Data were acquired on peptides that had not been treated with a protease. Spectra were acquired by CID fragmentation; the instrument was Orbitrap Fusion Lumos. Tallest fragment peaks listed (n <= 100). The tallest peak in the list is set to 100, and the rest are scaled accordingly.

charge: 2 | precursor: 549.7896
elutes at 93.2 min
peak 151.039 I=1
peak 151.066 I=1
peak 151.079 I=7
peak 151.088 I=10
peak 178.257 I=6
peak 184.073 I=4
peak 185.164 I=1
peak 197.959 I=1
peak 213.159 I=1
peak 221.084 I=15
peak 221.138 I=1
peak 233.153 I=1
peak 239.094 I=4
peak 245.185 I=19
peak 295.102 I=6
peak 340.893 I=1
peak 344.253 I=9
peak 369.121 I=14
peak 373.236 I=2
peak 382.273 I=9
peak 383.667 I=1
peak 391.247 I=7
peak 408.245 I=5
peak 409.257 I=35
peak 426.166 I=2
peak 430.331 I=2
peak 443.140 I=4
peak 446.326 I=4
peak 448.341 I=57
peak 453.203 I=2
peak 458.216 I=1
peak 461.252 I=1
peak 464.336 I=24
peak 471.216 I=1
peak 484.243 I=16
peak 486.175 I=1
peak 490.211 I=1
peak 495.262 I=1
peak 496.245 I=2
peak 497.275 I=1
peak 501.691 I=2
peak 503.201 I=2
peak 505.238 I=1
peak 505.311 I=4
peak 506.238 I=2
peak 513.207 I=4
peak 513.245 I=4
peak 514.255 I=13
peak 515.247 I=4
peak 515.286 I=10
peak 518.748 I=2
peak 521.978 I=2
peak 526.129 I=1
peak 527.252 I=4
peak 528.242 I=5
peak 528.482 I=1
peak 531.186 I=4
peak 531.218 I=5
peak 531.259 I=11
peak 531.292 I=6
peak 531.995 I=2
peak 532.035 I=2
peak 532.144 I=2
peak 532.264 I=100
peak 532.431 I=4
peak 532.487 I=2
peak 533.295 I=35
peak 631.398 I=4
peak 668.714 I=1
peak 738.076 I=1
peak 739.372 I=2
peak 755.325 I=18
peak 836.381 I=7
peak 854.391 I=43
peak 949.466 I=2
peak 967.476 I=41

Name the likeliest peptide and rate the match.
1. YFDESLVLL, 95%

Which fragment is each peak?
245.185 (y2) | 344.253 (y3) | 426.166 (b3) | 755.325 (b6) | 836.381 (b7-18) | 854.391 (b7) | 949.466 (b8-18) | 967.476 (b8)

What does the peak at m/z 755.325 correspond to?
The ion observed at m/z 755.325 is b6. It represents the first 6 residues (YFDESL), charge 1+.

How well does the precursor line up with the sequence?
Theoretical m/z = 549.7895, thus error = +0.2 ppm.